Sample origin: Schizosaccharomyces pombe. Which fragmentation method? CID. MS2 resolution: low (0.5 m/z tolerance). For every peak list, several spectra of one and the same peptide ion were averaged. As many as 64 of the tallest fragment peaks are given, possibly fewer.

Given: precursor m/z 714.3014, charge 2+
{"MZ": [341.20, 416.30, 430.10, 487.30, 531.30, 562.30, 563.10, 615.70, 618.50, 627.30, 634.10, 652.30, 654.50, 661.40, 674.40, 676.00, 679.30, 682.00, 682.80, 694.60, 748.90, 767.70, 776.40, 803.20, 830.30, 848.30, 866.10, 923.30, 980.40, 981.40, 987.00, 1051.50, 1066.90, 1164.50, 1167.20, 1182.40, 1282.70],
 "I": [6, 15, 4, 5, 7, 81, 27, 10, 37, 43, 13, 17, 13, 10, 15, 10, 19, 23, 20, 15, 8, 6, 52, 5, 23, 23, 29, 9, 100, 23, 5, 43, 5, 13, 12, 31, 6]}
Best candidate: SSSDAGM(+15.99)DVSNDVK
How sure: 99%
PTMs: oxidation on M7; Share of listed intensity explained: 63%; Cleavages seen: 8 of 13; Protein match: Nucleoporin alm1 (alm1, Q9UTK5)
Peak labels: {"980.40": "y9", "562.30": "y5", "776.40": "y7", "1051.50": "y10", "627.30": "y12++", "618.50": "y12-H2O++", "1182.40": "b12", "981.40": "y9 13C", "848.30": "b9-H2O", "652.30": "b7", "1164.50": "b12-H2O", "661.40": "y6", "923.30": "y8", "487.30": "b6-H2O", "430.10": "b5-H2O"}